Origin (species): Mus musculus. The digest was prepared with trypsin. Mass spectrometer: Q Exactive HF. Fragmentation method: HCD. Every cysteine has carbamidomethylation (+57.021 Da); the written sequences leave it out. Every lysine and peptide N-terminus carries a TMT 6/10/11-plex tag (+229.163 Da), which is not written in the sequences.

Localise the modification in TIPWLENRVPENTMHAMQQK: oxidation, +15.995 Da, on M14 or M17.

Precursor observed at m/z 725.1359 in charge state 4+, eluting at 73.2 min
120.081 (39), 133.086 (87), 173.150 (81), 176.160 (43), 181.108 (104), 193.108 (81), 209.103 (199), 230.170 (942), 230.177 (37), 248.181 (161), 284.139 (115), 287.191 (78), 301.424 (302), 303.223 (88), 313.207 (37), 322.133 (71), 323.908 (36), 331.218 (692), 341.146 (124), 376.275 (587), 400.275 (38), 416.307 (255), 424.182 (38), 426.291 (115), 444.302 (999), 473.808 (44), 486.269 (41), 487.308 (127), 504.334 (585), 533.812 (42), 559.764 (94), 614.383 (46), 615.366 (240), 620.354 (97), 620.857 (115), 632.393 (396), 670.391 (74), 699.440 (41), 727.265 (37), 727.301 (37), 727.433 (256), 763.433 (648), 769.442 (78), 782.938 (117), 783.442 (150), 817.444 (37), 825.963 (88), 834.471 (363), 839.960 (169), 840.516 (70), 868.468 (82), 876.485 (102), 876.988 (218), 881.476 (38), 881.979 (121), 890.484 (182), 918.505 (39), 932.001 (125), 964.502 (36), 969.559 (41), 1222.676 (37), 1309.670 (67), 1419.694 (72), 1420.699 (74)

The fragment evidence, y_6 2+ at 486.269, y_4 at 763.433 and y_5 at 834.471, agrees with M14 but not with M17. The answer is M14, corresponding to TIPWLENRVPENTM[Oxidation]HAMQQK.

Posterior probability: 99%
Fragment matches: 444.302 -> b_2, 230.170 -> tag ion, 331.218 -> b_1, 763.433 -> y_4, 376.275 -> y_1, 504.334 -> y_2, 632.393 -> y_3, 834.471 -> y_5, 727.433 -> b_4, 416.307 -> a_2, 615.366 -> y_3-NH3, 209.103 -> internal HA, 890.484 -> b_13 2+, 839.960 -> b_12 2+, 783.442 -> b_11 2+ M+1, 487.308 -> y_2-NH3, 341.146 -> internal PEN, 782.938 -> b_11 2+, 426.291 -> b_2-H2O, 284.139 -> internal PW, 620.857 -> b_8 2+ M+1, 181.108 -> internal HA-CO, 620.354 -> b_8 2+, 303.223 -> a_1, 840.516 -> b_5, 614.383 -> y_3-H2O, 969.559 -> b_6, 486.269 -> y_6 2+, 699.440 -> a_4, 881.476 -> b_13-H2O 2+, 1222.676 -> b_8-NH3, 817.444 -> y_5-NH3